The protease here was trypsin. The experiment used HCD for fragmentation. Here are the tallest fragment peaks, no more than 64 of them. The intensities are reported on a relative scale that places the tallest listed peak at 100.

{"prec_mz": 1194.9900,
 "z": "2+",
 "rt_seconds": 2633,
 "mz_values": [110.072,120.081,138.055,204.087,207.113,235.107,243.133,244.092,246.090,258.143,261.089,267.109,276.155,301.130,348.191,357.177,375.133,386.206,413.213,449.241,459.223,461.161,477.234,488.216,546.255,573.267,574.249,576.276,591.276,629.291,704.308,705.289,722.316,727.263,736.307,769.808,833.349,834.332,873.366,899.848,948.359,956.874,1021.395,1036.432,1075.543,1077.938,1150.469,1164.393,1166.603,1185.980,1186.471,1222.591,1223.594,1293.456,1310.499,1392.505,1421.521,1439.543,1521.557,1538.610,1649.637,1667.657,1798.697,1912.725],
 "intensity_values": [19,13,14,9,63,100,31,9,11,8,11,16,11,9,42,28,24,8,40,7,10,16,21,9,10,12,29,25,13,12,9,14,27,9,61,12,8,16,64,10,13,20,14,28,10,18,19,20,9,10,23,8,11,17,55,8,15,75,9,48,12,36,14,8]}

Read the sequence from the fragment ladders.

Precursor at m/z 1194.9900 and 2+, hence neutral mass 2387.965 Da.

From a start of water plus a proton (19.018), the y ions read from the C-terminal end:
y2 276.155: +257.137 = tentatively E + K, or R + T, order unknown
y3 413.213: +137.058 = H
y4 576.276: +163.063 = Y
y5 736.307: +160.031 = C(+57.02)
y6 873.366: +137.059 = H
y7 1036.432: +163.066 = Y
y8 1150.469: +114.037 = N
y9 1310.499: +160.030 = C(+57.02)
y10 1439.543: +129.044 = E
y11 1538.610: +99.067 = V
y12 1667.657: +129.047 = E
y13 1798.697: +131.040 = M
y14 1912.725: +114.028 = N
The last y ion falls 476.25 short of MH+, which corresponds to a gap, left open

b series, N-terminal residue first, counted from a proton (1.007):
b2 235.107: +234.100 = tentatively A + Y, or F + S, or H + P, order unknown
b3 348.191: +113.084 = L/I
b4 477.234: +129.043 = E
b5 591.276: +114.042 = N
b6 722.316: +131.040 = M

Combined: <234.100>LENMEVEC[Carbamidomethyl]NYHC[Carbamidomethyl]YH<257.137>. These steps give only the mass of each gap. Leu and Ile weigh the same, so both are written L.

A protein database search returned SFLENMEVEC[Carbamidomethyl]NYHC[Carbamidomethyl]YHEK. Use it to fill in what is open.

The gap of 234.100 is SF, calculated 234.100.
The gap of 257.137 is EK, calculated 257.138.
The whole peptide comes to 2387.961 Da, against 2387.965 measured.

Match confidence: confident
Annotated peaks: 110.072 is imm. H, 120.081 is imm. F, 207.113 is a2+, 235.107 is b2+, 243.133 is internal-LE, 244.092 is internal-EN, 246.090 is internal-NM, 258.143 is y2-H2O+, 261.089 is internal-ME, 267.109 is internal-HE, 276.155 is y2+, 301.130 is internal-YH, 348.191 is b3+, 357.177 is internal-LEN, 375.133 is internal-ENM, 413.213 is y3+, 449.241 is a4+, 459.223 is b4-H2O+, 461.161 is internal-YHC[Carbamidomethyl], 477.234 is b4+, 488.216 is internal-LENM, 573.267 is b5-H2O+, 574.249 is b5-NH3+, 576.276 is y4+, 591.276 is b5+, 704.308 is b6-H2O+, 705.289 is b6-NH3+, 722.316 is b6+, 736.307 is y5+, 769.808 is y11++, 833.349 is b7-H2O+, 834.332 is y12++, 873.366 is y6+, 899.848 is y13++, 948.359 is y14-NH3++, 956.874 is y14++, 1021.395 is y15++, 1036.432 is y7+, 1077.938 is y16++, 1150.469 is y8+, 1185.980 is precursor-H2O++, 1186.471 is precursor-NH3++, 1310.499 is y9+, 1421.521 is y10-H2O+, 1439.543 is y10+, 1538.610 is y11+, 1649.637 is y12-H2O+, 1667.657 is y12+, 1798.697 is y13+, 1912.725 is y14+